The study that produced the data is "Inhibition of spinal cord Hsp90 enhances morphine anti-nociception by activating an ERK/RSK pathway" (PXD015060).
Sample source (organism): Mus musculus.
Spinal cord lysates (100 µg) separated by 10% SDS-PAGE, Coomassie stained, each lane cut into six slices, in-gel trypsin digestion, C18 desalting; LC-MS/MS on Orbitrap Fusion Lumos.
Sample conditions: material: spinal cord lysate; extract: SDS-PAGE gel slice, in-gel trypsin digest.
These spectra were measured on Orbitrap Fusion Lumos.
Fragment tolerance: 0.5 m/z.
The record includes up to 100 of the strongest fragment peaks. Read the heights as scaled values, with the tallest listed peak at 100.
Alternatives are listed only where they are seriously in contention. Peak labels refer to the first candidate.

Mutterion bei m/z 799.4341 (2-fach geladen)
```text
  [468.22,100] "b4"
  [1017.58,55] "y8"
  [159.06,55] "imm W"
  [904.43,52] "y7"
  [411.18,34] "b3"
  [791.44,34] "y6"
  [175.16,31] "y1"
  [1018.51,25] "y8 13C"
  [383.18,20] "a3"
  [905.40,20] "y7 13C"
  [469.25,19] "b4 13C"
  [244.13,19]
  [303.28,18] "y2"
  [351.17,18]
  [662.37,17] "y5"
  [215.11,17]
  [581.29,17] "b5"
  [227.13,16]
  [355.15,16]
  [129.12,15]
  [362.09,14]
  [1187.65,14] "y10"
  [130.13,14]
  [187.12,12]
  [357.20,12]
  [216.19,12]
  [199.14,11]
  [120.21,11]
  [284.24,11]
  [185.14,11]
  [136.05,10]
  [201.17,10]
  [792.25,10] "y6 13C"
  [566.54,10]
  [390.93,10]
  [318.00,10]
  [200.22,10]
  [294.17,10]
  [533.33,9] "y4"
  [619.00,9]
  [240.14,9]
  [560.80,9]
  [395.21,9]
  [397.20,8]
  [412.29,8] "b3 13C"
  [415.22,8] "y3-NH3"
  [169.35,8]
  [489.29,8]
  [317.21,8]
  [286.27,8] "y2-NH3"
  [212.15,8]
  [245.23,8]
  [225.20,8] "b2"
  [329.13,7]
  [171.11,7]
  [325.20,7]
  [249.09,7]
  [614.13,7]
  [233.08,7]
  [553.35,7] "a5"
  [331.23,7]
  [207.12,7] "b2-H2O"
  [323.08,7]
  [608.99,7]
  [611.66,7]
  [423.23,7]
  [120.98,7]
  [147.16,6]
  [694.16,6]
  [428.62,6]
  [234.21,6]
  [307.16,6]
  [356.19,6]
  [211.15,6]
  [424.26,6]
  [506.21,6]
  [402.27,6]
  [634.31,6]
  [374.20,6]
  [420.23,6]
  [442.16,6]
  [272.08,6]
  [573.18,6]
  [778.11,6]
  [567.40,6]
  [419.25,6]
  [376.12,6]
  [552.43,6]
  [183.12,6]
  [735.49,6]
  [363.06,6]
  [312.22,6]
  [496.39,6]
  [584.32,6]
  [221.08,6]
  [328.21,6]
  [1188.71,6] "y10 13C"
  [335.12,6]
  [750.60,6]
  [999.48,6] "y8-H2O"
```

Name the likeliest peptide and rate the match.
1) (-17.03)-QLWGLLIEETEKR: secure, 99%

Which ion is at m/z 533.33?
m/z 533.33 is assigned as y4, that is, the last 4 residues (TEKR), charge 1+.

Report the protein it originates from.
Spectrin beta chain, non-erythrocytic 1 (Sptbn1, Q62261), residues 1572 to 1584.